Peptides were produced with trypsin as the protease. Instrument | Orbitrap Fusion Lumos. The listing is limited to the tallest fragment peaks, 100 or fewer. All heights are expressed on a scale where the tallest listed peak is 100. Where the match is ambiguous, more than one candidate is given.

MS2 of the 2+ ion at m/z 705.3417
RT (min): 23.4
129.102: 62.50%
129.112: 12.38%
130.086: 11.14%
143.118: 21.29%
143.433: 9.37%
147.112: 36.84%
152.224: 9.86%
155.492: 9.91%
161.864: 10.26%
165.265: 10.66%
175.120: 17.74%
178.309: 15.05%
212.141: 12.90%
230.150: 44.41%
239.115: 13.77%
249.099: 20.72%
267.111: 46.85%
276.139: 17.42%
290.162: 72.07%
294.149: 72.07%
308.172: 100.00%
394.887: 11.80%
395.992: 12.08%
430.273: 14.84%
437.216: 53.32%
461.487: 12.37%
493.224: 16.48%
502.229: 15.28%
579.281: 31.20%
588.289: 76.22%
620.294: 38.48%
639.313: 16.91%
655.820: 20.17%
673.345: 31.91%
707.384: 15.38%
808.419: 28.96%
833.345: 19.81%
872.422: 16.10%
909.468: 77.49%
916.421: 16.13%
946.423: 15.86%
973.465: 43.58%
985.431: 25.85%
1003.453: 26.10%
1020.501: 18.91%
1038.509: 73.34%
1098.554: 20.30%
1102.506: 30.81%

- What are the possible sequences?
    GIHETTYNSIM(ox)K | 0.99

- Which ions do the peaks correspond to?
  - 129.102: y1-H2O
- 130.086: y1-NH3
- 143.118: a2
- 147.112: y1
- 230.150: y2-CH4SO
- 239.115: HE-CO internal
- 249.099: HE-H2O internal
- 267.111: HE internal
- 276.139: y2-H2O
- 290.162: b3-H2O
- 294.149: y2
- 308.172: b3
- 437.216: b4
- 493.224: b9-H2O^2
- 502.229: b9^2
- 588.289: y10-CH4SO^2
- 620.294: y10^2
- 639.313: b6
- 673.345: p-CH4SO^2
- 808.419: y7-CH4SO
- 872.422: y7
- 909.468: y8-CH4SO
- 916.421: b8
- 973.465: y8
- 985.431: b9-H2O
- 1003.453: b9
- 1038.509: y9-CH4SO
- 1102.506: y9

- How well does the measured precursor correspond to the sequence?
  By calculation the m/z is 705.3401, which means an error of +2.3 ppm.

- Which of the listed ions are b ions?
  b3, b4, b6, b8 and b9.

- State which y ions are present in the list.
  y1, y2, y7, y8, y9 and y10.